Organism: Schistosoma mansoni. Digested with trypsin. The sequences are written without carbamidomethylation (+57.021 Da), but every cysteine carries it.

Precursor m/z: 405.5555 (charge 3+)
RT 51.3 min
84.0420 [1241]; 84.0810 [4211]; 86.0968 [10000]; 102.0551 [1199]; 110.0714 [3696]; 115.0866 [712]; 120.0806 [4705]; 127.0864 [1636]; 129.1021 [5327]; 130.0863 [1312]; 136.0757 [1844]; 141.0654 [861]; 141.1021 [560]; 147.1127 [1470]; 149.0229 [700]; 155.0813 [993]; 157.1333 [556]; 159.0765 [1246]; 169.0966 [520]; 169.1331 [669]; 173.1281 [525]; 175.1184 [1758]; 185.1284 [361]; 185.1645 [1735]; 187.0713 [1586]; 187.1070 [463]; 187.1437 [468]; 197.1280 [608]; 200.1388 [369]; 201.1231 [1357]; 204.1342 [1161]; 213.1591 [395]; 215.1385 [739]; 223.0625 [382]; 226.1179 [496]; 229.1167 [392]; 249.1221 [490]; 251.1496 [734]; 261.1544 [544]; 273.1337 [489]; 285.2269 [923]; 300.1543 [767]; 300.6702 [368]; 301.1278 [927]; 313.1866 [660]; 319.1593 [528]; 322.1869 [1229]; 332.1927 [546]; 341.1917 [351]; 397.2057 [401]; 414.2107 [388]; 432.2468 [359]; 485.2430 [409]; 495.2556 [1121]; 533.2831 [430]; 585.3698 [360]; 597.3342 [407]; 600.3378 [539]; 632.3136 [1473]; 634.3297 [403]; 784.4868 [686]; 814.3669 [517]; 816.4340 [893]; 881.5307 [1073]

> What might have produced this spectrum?
VGELALHYANK
Chance of being right: 99%

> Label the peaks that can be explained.
Imm-K-NH3 = 84.0810; Imm-L/I = 86.0968; Imm-E = 102.0551; Imm-H = 110.0714; a2 = 129.1021; y1-NH3 = 130.0863; Imm-Y = 136.0757; y1 = 147.1127; y2 = 261.1544; internal GEL = 300.1543; internal ALH = 322.1869; y3 = 332.1927; internal LHY = 414.2107; y4 = 495.2556; y5 = 632.3136; y7 = 816.4340

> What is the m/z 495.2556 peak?
The peak at m/z 495.2556 is assigned to y4, which represents the last 4 residues (YANK), charge 1+.

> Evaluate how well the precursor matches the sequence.
m/z calculated: 405.5558. Resulting error: -0.7 ppm.

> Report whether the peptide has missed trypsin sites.
Count: 0.

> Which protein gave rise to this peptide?
T-complex protein 1 subunit theta (G4VPS5), residues 297 to 307.